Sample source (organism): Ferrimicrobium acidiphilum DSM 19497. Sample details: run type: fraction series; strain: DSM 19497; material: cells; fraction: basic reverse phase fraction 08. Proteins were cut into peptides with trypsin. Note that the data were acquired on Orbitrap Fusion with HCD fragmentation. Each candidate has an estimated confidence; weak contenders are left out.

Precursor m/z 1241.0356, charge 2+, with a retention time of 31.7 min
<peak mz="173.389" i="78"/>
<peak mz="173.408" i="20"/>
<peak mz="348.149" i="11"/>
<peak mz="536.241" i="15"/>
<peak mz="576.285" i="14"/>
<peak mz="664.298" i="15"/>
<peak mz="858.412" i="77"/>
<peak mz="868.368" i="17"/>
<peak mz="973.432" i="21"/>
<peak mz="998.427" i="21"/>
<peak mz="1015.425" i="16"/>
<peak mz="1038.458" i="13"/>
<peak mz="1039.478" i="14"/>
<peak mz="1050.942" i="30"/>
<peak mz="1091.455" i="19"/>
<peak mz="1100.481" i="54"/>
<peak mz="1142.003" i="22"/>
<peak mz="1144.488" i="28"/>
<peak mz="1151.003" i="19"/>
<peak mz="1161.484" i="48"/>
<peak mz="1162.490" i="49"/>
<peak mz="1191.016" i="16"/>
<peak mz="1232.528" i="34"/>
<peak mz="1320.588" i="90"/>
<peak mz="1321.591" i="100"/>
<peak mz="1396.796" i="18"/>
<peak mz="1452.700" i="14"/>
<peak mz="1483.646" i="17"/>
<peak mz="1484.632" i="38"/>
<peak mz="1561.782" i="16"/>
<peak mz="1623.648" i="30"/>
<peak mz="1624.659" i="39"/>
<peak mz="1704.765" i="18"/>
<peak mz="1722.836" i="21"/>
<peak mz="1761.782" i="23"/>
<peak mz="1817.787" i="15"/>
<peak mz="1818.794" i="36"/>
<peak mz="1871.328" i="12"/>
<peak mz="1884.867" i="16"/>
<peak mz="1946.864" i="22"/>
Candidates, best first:
1) TPSYSGAGGGYYPSYDPNGHAVTY (confidence 90%)
Mods: none | Elemental formula: C112H149N27O38 | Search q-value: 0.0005 | From protein: cytochrome-c oxidase (ctaC2, A0A0D8FR91) | Protein positions: 282-305 | Peptide ends: one end was not made by the enzyme | Order not fixed by the main ion series: T1-P2, S3-S5, G6-A7, G8-Y11, P13-Y15, P17-Y24
Interpreted peaks:
  1321.59 y12 M+1
  1320.59 y12
  858.41 y8
  1162.49 b12 M+1
  1161.48 b12
  1624.66 b16 M+1
  1232.53 prec-NH3++
  1623.65 b16
  1142.00 y22++
  973.43 y9
  998.43 b11
  1091.46 b22-NH3++
  1483.65 y13
  1817.79 y17
  664.30 b7
  536.24 b5